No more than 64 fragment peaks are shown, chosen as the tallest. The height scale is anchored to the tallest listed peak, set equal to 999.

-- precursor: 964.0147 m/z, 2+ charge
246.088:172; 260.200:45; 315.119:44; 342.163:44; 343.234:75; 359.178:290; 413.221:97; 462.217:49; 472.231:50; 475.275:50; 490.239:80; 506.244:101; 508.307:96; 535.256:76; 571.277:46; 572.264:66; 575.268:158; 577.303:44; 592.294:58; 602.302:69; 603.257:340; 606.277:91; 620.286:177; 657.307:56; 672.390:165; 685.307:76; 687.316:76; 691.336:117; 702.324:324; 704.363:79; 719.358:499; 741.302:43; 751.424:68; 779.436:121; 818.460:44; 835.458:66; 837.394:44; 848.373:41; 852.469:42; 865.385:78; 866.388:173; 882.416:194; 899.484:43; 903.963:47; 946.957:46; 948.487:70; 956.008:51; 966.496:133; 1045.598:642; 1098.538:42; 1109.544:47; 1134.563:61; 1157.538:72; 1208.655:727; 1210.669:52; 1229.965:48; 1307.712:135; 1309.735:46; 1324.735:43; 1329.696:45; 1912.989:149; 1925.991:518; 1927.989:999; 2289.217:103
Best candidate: MNLFNVYPLYDITPVK - 0.99
Modifications: none
Formula: C92H139N19O24S
Precursor mass error: +9.7 ppm
Share of listed intensity explained: 46%
Residues whose order the peaks leave open: M1-N2, P8-L9, D11-T13, P14-K16
Fragment matches: 246.088 is b2, 343.234 is y3, 359.178 is b3, 506.244 is b4, 592.294 is a5, 603.257 is b5-NH3, 620.286 is b5, 672.390 is y6, 702.324 is b6-NH3, 719.358 is b6, 835.458 is y7, 865.385 is b7-NH3, 882.416 is b7, 1045.598 is y9, 1208.655 is y10, 1307.712 is y11

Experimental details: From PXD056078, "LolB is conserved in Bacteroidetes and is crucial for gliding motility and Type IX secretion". The origin of the sample is Flavobacterium johnsoniae. The peptides result from digestion with trypsin. Instrument of acquisition: timsTOF Pro.